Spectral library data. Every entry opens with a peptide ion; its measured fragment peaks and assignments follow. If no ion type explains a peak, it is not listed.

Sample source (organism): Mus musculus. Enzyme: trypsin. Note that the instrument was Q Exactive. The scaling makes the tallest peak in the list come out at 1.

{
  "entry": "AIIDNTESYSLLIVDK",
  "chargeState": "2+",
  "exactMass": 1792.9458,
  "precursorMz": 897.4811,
  "x": [129.102, 130.086, 136.076, 147.113, 157.133, 185.128, 199.180, 201.123, 223.108, 227.175, 229.118, 230.077, 251.102, 262.140, 298.212, 313.113, 314.207, 331.125, 343.161, 361.208, 413.239, 451.221, 474.292, 587.376, 700.460, 787.493, 950.555, 1037.588, 1148.617, 1166.630, 1267.677, 1364.693, 1381.721, 1496.749, 1609.842],
  "y": [0.12, 0.09, 0.07, 0.22, 1.00, 0.73, 0.08, 0.09, 0.08, 0.09, 0.12, 0.06, 0.07, 0.41, 0.06, 0.06, 0.08, 0.07, 0.10, 0.51, 0.07, 0.06, 0.46, 0.31, 0.16, 0.36, 0.27, 0.57, 0.08, 0.40, 0.26, 0.10, 0.20, 0.39, 0.08],
  "ann": ["y1-H2O", "y1-NH3", "imm Y", "y1", "a2", "b2", "int. II-CO", "int. SL", "int. SY-CO", "int. II", "int. ID", "int. DN", "int. SY", "y2", "b3", "int. DNT-H2O", "int. SLL", "int. DNT", "int. IDN", "y3", "b4", "int. SYSL", "y4", "y5", "y6", "y7", "y8", "y9", "y10-H2O", "y10", "y11", "y12-NH3", "y12", "y13", "y14"]
}
Conf.: confident

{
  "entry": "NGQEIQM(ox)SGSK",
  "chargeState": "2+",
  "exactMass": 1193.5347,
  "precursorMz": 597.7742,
  "x": [101.071, 129.102, 130.086, 144.077, 147.113, 186.087, 234.145, 258.110, 282.119, 283.103, 291.166, 300.130, 315.129, 360.187, 378.198, 412.146, 429.171, 461.235, 525.234, 589.293, 635.280, 636.266, 653.292, 702.378, 766.375, 831.418, 877.409, 895.418, 959.476, 1005.464, 1006.451, 1023.471],
  "y": [0.43, 0.44, 0.14, 0.14, 0.22, 0.25, 0.15, 0.10, 0.10, 0.54, 0.20, 0.45, 0.11, 0.09, 0.56, 0.20, 0.20, 0.39, 0.66, 0.42, 0.26, 0.69, 0.86, 0.74, 0.90, 0.94, 0.34, 1.00, 0.08, 0.28, 0.09, 0.08],
  "ann": ["imm Q", "y1-H2O", "y1-NH3", "a2", "y1", "int. GQ", "y2", "int. QE", "b3-H2O", "b3-NH3", "y3", "b3", "int. GQE", "y4-H2O", "y4", "b4-NH3", "b4", "y5-CH4SO", "y5", "y6-CH4SO", "y6-H2O", "y6-NH3", "y6", "y7-CH4SO", "y7", "y8-CH4SO", "y8-H2O", "y8", "y9-CH4SO", "y9-H2O", "y9-NH3", "y9"]
}
Conf.: confident

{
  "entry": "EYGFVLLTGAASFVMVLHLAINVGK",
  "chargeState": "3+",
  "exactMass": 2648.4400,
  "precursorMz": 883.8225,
  "x": [120.081, 129.102, 136.075, 147.112, 177.102, 185.165, 204.134, 205.096, 213.159, 215.138, 230.111, 247.143, 265.117, 275.102, 293.112, 301.149, 303.201, 304.165, 332.122, 350.133, 368.159, 417.246, 469.207, 479.191, 497.201, 530.330, 568.272, 578.259, 596.269, 601.362, 691.340, 714.450, 764.433, 835.467, 851.514, 964.581, 1063.655, 1177.677, 1194.697, 1293.758, 1440.815, 1527.849, 1726.953, 1828.014, 1941.089, 2054.180],
  "y": [1.00, 0.07, 0.17, 0.12, 0.15, 0.08, 0.21, 0.10, 0.10, 0.10, 0.17, 0.08, 0.29, 0.45, 0.14, 0.10, 0.11, 0.18, 0.13, 0.21, 0.13, 0.35, 0.20, 0.33, 0.10, 0.15, 0.14, 0.19, 0.08, 0.15, 0.08, 0.20, 0.09, 0.07, 0.48, 0.41, 0.33, 0.09, 0.70, 0.50, 0.18, 0.17, 0.23, 0.61, 0.28, 0.24],
  "ann": ["imm F", "y1-H2O", "imm Y", "y1", "int. GF-CO", "int. VL-CO", "y2", "int. GF", "int. VL", "int. LT", "int. TGA", "int. FV", "a2", "b2-H2O", "b2", "int. TGAA", "y3", "int. GFV", "b3-H2O", "b3", "int. YGF", "y4", "a4", "b4-H2O", "b4", "y5", "a5", "b5-H2O", "b5", "y6", "b6-H2O", "y7", "y14++", "y16++", "y8", "y9", "y10", "y11-NH3", "y11", "y12", "y13", "y14", "y17", "y18", "y19", "y20"]
}
Conf.: confident

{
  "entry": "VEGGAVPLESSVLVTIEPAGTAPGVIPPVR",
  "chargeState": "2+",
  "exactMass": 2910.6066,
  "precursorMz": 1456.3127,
  "x": [175.118, 183.148, 211.143, 257.161, 285.155, 315.128, 340.186, 386.203, 396.184, 414.196, 427.217, 451.262, 468.294, 485.270, 513.265, 581.374, 613.316, 834.520, 852.450, 905.553, 1006.587, 1008.498, 1026.510, 1063.610, 1231.713, 1238.654, 1360.748, 1574.891, 1673.957, 2060.098],
  "y": [0.04, 0.04, 0.04, 0.03, 0.05, 0.07, 0.15, 0.07, 0.05, 0.20, 0.08, 0.04, 0.45, 0.08, 0.09, 0.06, 0.11, 0.22, 0.03, 0.06, 0.04, 0.05, 0.03, 0.06, 1.00, 0.04, 0.52, 0.50, 0.13, 0.04],
  "ann": ["y1", "int. PL-CO", "int. PL", "y2-NH3", "int. GGAV", "int. EGGA", "int. PLE", "a5", "b5-H2O", "b5", "int. PLES", "y4-NH3", "y4", "a6", "b6", "y5", "int. PLESSV", "y8", "b9", "y9", "y10", "b11-H2O", "b11", "y11", "y13", "b13", "y14", "y16", "y17", "b22-H2O"]
}
Conf.: confident